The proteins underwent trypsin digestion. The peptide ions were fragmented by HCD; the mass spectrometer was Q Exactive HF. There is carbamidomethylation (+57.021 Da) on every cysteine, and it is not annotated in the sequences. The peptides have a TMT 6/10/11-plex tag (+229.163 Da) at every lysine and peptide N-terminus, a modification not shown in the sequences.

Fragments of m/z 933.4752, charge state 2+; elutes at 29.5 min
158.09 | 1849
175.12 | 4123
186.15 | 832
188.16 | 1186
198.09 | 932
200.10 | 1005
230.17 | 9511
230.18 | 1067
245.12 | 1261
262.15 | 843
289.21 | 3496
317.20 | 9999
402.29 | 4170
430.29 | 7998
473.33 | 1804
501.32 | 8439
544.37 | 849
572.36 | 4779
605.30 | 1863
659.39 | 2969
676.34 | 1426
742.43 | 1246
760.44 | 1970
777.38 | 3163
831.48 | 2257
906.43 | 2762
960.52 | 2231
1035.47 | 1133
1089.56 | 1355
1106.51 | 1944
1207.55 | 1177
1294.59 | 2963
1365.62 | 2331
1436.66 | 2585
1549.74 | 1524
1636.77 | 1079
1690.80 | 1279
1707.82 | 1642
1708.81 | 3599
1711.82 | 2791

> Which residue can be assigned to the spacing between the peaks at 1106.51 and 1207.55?
The spacing comes out at 101.04. That corresponds to threonine (T), residue mass 101.05.

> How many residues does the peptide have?
Peptide length = 17 residues.

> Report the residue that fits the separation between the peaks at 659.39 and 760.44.
The step is 101.05; threonine (T) has residue mass 101.05 and matches it.

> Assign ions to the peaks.
y1: 175.12
y2: 262.15
y6: 605.30
y7: 676.34
y8: 777.38
y9: 906.43
y10: 1035.47
y11: 1106.51
y12: 1207.55
y13: 1294.59
y14: 1365.62
y15: 1436.66
y16: 1549.74
b1: 317.20
b2: 430.29
b3: 501.32
b4: 572.36
b5: 659.39
b6: 760.44
b7: 831.48
b8: 960.52
b9: 1089.56
y1-NH3: 158.09
y2-NH3: 245.12
b6-H2O: 742.43
a1: 289.21
a2: 402.29
a3: 473.33
a4: 544.37
internal AQ: 200.10
intact tag: 230.17

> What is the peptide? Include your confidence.
1) SLAASTAEETAGSAQSR | 0.99

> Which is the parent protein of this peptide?
Laminin subunit beta-2 (Lamb2, Q61292), residues 1679 to 1695.

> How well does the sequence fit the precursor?
The calculated m/z is 933.4737, so the error is +1.6 ppm.

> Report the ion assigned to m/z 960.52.
Ion b8 is the peak at m/z 960.52: the first 8 residues (SLAASTAE), charge 1+.

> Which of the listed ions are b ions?
b1, b2, b3, b4, b5, b6, b7, b8 and b9.